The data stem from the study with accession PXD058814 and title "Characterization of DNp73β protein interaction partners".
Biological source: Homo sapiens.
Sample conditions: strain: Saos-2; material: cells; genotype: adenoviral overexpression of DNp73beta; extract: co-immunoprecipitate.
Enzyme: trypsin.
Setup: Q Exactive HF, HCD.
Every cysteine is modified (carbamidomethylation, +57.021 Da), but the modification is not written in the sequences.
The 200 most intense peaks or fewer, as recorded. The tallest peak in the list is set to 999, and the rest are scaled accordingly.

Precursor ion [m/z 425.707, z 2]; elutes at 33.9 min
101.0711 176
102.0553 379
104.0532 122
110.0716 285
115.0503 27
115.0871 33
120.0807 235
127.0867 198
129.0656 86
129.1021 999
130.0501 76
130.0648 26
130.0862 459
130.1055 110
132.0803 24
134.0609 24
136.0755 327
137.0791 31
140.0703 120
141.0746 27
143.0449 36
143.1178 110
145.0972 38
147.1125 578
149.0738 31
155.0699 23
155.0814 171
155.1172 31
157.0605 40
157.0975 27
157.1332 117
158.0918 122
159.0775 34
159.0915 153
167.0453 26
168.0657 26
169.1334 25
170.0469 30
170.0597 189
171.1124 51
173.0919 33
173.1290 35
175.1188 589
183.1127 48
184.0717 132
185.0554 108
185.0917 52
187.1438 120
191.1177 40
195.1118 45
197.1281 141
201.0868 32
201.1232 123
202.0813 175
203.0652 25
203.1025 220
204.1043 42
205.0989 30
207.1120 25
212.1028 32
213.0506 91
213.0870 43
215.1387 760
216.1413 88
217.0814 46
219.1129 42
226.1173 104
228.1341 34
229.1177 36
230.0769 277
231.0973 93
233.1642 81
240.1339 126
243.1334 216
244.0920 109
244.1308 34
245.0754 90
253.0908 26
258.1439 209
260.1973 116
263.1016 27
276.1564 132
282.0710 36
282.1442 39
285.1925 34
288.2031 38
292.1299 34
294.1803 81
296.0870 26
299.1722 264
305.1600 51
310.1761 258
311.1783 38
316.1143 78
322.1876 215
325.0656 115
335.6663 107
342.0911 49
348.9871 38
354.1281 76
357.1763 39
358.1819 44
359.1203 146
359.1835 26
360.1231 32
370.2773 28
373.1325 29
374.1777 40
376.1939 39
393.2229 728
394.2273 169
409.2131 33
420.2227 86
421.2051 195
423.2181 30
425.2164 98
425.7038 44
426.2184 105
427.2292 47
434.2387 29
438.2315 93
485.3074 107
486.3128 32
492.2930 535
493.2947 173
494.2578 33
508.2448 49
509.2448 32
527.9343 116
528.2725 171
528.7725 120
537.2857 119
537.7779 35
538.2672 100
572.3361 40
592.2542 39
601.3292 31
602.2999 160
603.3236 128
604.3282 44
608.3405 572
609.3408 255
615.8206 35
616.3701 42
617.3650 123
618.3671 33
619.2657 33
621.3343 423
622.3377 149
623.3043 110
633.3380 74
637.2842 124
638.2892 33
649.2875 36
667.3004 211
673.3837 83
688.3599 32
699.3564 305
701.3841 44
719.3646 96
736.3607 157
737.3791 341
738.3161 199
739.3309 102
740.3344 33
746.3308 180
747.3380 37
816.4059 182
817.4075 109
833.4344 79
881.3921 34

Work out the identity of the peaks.
175.1188 is y1 +R; 322.1876 is y2 +F; 393.2229 is y3 +A; 492.2930 is y4 +V; 621.3343 is y5 +E; 736.3607 is y6 +D; 230.0769 is b2 +ND; 359.1203 is b3 +E; 158.0918 is y1-NH3; 305.1600 is y2-NH3; 376.1939 is y3-NH3; 603.3236 is y5-H2O; 213.0506 is b2-NH3; 342.0911 is b3-NH3; 202.0813 is a2; 425.7038 is prec++; 102.0553 is immonium E; 120.0807 is immonium F; 360.1231 is b3 isotope; 394.2273 is y3 isotope; 493.2947 is y4 isotope; 604.3282 is y5-H2O isotope; 622.3377 is y5 isotope

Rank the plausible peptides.
NDEVAFR
ID confidence: high, 99%

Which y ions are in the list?
y1, y2, y3, y4, y5 and y6.

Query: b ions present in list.
b2 and b3.